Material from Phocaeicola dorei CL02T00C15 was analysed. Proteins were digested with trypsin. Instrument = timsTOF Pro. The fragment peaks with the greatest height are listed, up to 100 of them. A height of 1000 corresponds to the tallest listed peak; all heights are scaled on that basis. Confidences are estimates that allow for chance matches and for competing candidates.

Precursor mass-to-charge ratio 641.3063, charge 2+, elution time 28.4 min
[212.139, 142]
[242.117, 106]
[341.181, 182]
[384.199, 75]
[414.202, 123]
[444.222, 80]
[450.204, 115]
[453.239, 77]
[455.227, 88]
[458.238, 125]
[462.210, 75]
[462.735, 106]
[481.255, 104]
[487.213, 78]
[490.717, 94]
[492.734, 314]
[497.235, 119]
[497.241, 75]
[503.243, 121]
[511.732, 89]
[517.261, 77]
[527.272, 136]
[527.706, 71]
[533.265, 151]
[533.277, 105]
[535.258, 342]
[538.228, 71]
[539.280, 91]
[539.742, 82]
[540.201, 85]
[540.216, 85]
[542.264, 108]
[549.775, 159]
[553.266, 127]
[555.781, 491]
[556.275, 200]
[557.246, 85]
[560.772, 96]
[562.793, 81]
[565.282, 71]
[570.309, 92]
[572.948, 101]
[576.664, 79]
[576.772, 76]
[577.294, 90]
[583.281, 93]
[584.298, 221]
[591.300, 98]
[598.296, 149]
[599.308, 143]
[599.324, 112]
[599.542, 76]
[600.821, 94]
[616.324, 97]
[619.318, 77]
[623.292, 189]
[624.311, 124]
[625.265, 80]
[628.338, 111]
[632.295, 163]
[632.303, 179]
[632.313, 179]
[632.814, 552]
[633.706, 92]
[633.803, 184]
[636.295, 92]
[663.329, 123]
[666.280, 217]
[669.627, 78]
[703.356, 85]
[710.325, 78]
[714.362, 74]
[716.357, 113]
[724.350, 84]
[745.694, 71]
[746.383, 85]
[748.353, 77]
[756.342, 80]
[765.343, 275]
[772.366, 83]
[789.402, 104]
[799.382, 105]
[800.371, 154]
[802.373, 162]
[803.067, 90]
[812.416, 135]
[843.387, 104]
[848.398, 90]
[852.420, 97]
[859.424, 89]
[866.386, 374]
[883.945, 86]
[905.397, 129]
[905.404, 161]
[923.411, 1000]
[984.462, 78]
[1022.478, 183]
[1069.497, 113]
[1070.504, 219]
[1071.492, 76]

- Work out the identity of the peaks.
  242.117	b3-H2O
341.181	b4-H2O
450.204	y4
462.210	y9++
517.261	b6
553.266	y11-H2O++
616.324	b7
632.295	parent-H2O++
666.280	y6
765.343	y7
866.386	y8
905.404	y9-H2O
923.411	y9
1022.478	y10

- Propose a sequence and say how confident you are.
  GTTVGTVTDMDGK
Estimated confidence: 99%

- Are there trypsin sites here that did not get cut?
  None present.

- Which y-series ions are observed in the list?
  y4, y6, y7, y8, y9 and y10.

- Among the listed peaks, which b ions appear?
  b6 and b7.

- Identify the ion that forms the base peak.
  What appears at m/z 923.411 is y9, namely the last 9 residues (GTVTDMDGK), charge 1+.